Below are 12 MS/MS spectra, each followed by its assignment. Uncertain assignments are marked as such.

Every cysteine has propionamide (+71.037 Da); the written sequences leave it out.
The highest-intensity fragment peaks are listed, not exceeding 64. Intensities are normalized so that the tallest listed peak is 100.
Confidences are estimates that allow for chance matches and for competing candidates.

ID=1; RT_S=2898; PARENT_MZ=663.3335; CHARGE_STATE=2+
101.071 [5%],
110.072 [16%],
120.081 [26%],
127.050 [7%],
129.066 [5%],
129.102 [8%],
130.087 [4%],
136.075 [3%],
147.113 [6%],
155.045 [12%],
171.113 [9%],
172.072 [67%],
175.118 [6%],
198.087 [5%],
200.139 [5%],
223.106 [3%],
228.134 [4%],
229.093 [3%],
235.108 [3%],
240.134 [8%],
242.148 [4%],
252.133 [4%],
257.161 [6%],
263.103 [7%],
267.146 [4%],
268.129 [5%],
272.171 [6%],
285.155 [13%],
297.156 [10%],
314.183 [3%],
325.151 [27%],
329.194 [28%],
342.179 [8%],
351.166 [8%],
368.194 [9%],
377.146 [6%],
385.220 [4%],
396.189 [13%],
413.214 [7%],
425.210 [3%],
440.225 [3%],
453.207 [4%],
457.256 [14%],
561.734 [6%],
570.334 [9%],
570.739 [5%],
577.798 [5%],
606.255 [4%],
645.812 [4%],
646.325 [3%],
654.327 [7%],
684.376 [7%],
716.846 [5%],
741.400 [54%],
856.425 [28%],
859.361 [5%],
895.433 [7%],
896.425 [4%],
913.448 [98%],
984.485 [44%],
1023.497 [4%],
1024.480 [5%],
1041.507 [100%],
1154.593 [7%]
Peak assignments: -
Proposed sequence: no peptide assigned

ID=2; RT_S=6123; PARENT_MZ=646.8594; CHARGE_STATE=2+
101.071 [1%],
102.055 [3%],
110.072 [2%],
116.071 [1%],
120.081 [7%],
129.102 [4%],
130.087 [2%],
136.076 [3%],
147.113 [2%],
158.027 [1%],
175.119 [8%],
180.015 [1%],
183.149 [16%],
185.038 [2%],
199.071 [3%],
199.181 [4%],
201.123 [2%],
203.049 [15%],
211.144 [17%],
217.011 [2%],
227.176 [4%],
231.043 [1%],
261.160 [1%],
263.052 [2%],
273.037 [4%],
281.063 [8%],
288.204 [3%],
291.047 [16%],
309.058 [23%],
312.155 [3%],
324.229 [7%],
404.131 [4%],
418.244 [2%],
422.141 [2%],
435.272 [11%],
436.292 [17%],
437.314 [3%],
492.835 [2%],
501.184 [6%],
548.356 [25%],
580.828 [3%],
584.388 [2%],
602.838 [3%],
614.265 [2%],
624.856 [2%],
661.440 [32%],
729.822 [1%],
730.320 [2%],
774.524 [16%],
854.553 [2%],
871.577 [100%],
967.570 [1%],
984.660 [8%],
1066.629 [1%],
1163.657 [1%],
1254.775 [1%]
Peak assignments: immonium F 120.081, y1 175.119, y2 288.204, y4 548.356, b7-H2O 614.265, y5 661.440
Proposed sequence: LAGM(+15.99)ADGLFLLR
Estimated confidence: speculative
Lower-ranked matches: TSRFTPPAFIR (speculative)
Different peptides fit this precursor.

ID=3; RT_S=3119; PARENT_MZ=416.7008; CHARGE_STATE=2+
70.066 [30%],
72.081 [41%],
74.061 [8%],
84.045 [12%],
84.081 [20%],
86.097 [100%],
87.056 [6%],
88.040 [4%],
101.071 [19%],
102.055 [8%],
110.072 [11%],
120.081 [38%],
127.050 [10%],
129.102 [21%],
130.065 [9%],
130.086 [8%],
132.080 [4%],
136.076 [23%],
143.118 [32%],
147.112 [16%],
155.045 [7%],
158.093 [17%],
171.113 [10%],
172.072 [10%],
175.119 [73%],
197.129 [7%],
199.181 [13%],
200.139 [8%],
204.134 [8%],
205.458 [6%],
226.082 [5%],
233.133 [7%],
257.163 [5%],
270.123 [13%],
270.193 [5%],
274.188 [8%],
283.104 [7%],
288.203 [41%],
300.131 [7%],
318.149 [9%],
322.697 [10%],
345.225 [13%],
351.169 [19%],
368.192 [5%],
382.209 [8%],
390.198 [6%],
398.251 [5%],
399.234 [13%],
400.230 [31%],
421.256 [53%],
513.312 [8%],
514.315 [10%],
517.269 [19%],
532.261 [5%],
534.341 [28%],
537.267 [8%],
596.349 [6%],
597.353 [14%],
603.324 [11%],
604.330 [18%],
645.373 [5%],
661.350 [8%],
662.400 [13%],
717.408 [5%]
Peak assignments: immonium E-H2O 84.045, immonium L/I 86.097, immonium D 88.040, a1 102.055, y1-NH3 158.093, y1 175.119, y2-H2O 270.193, y2 288.203, y3 345.225, y5 517.269
Proposed sequence: EWGDGIR
Estimated confidence: fair

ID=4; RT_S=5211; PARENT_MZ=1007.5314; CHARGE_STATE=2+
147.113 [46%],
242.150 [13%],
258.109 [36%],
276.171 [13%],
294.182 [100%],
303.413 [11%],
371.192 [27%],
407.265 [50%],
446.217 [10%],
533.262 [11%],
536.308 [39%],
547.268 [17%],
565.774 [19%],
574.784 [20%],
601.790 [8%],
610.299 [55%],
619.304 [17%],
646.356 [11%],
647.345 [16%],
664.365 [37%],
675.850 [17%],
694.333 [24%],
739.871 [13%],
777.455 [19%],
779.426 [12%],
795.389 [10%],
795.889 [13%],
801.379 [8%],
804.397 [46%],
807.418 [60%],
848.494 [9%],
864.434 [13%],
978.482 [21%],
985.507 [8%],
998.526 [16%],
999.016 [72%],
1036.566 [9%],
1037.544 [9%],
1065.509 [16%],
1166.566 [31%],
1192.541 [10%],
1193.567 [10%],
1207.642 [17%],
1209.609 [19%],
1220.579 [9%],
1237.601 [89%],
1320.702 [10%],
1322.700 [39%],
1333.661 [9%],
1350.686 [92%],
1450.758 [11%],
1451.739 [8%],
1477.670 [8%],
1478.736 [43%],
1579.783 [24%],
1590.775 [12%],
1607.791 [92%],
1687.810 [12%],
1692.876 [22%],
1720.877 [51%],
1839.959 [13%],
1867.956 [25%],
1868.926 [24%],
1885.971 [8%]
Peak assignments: -
Proposed sequence: unknown

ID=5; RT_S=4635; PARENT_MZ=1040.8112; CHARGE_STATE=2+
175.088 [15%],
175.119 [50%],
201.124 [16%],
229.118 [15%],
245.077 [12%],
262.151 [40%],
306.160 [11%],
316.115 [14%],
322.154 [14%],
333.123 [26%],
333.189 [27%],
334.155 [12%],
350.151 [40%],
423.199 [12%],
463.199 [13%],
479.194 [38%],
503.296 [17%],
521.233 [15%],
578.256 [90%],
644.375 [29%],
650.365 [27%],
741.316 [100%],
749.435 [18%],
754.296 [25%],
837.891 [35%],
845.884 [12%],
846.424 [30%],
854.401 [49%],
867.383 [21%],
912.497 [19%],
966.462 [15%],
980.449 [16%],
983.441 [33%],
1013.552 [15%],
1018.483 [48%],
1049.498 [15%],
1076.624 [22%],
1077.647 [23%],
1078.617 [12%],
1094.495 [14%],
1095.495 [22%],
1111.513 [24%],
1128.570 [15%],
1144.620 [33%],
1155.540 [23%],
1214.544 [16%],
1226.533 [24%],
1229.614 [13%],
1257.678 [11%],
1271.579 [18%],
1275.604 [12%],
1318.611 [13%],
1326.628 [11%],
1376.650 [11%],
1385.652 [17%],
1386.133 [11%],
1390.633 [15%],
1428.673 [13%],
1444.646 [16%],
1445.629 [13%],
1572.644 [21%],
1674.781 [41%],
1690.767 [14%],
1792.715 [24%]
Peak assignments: -
Proposed sequence: no peptide assigned

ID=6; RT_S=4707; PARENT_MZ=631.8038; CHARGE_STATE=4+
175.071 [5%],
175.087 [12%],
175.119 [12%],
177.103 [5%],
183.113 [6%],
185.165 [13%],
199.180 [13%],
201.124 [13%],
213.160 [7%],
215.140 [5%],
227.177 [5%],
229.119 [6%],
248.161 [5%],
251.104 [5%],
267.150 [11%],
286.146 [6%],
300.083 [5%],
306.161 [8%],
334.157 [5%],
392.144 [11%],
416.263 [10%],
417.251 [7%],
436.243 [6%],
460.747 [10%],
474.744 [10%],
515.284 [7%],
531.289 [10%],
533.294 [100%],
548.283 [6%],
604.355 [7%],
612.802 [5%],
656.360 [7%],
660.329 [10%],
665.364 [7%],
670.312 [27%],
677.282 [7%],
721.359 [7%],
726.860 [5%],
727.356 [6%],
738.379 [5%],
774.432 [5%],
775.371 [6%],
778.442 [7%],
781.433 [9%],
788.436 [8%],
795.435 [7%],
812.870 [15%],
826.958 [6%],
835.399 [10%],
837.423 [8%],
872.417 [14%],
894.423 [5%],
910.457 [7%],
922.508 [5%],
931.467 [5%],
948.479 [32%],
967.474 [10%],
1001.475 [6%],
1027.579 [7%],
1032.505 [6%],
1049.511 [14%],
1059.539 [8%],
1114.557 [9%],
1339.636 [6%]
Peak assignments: -
Proposed sequence: no confident match

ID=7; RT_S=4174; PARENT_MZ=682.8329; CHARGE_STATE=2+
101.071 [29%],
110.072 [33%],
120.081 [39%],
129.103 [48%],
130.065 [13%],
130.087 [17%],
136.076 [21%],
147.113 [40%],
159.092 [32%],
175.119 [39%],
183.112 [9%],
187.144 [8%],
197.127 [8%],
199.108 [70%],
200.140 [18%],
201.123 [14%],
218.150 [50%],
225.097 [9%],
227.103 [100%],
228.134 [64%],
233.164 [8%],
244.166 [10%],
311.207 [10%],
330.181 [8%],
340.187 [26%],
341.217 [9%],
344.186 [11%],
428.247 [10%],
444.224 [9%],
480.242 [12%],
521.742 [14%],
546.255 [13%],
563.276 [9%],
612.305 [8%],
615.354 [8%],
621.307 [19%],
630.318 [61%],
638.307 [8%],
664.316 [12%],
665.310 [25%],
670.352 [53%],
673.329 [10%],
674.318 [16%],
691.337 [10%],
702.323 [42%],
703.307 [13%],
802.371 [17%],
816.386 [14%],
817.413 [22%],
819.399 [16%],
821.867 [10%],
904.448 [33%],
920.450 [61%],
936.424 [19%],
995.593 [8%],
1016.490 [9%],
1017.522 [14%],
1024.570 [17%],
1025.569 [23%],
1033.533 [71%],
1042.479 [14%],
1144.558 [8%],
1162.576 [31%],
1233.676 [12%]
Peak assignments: -
Proposed sequence: not identified

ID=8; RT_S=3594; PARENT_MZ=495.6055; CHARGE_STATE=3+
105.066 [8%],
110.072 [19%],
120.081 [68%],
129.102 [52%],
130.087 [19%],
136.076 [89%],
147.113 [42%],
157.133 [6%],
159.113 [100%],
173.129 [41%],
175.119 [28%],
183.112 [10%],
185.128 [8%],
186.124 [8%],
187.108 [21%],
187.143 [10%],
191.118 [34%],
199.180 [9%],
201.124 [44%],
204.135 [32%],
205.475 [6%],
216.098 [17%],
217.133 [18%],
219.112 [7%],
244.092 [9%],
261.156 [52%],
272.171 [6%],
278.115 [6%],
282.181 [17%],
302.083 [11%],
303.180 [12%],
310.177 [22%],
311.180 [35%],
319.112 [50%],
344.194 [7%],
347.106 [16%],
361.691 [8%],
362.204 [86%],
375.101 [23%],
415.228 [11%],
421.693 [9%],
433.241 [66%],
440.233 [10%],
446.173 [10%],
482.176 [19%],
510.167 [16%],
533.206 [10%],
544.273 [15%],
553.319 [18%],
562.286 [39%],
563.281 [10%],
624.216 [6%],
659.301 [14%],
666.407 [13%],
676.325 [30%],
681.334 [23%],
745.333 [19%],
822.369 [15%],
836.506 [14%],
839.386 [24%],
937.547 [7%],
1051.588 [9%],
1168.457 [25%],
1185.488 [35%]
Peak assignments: immonium H 110.072, immonium F 120.081, y1 175.119, a2 191.118, b2 219.112, y2 303.180, y3 440.233, y4 553.319, y5 666.407, y7 836.506, y8 937.547, y9 1051.588
Proposed sequence: AFSQNTGLILHQR
Estimated confidence: firm
Molecular formula: C65H105N21O19 | Matched intensity: 16% | Protein match: Zinc finger protein with KRAB and SCAN domains 8 (ZKSCAN8, Q15776) | Organism: Homo sapiens

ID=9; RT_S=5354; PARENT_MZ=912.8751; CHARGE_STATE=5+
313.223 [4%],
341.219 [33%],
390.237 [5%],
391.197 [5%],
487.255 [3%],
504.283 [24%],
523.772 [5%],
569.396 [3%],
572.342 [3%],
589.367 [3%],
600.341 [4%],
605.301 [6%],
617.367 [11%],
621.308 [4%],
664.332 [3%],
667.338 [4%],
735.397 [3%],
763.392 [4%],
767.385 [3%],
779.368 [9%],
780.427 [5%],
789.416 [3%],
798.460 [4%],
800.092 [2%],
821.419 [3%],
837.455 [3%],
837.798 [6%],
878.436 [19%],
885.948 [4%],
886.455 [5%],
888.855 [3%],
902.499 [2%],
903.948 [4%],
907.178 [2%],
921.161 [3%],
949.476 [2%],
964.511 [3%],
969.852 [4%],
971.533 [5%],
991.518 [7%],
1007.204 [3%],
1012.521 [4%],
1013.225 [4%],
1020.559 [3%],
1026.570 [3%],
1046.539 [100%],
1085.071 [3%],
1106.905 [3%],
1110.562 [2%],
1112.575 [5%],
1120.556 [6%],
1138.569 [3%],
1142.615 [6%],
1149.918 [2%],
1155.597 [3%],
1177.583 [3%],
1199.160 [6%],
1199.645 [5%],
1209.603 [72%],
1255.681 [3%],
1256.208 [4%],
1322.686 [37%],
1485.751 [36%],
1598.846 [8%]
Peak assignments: -
Proposed sequence: unknown

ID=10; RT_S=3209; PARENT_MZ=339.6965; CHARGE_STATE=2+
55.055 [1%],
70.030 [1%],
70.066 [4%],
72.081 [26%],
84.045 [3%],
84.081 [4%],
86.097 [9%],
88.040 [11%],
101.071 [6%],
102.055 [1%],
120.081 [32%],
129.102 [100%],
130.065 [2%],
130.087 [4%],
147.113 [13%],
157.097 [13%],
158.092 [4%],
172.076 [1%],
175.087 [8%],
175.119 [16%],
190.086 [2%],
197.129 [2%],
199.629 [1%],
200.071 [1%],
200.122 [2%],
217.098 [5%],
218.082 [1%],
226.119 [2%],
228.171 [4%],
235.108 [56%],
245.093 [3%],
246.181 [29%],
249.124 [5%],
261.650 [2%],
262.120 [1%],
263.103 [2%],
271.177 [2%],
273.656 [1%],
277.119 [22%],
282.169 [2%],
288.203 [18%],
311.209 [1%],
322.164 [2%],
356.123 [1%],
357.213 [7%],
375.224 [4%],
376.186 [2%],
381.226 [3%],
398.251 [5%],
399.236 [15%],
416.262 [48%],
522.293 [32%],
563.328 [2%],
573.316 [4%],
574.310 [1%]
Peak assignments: -
Proposed sequence: not identified

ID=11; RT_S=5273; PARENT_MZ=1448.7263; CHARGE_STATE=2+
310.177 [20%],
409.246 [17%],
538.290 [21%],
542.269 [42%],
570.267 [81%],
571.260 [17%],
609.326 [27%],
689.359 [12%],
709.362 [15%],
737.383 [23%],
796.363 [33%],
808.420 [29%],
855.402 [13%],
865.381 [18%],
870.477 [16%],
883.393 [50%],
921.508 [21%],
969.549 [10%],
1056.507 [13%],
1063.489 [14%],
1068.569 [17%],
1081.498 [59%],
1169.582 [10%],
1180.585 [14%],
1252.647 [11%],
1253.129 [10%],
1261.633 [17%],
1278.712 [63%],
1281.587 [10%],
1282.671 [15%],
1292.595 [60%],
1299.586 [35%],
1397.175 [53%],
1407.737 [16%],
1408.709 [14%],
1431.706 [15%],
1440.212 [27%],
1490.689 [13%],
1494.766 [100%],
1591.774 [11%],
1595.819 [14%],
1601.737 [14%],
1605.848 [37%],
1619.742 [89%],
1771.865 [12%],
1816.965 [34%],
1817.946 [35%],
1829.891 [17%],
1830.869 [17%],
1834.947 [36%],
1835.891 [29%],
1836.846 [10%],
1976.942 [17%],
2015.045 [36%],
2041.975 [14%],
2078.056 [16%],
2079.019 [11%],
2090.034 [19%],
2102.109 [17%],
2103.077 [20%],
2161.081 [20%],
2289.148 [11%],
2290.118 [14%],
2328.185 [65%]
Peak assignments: -
Proposed sequence: no confident match

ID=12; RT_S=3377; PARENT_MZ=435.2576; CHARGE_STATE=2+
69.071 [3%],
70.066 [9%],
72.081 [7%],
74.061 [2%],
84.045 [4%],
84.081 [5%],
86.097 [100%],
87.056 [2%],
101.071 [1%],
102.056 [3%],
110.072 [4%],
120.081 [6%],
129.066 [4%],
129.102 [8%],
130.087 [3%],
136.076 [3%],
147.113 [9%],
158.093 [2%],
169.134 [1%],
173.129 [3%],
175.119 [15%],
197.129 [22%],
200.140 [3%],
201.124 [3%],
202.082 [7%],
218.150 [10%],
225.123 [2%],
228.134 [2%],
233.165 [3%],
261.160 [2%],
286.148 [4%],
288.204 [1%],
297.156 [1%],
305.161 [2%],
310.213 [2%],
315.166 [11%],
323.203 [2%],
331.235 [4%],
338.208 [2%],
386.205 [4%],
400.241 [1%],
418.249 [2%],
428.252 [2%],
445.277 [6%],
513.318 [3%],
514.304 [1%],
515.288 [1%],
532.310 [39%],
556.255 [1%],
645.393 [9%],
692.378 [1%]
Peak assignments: -
Proposed sequence: no peptide assigned

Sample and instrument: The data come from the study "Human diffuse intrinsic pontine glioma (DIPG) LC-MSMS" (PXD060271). Organism: Homo sapiens. Enzyme: trypsin. Precursors were fragmented using HCD; instrument: Q Exactive HF.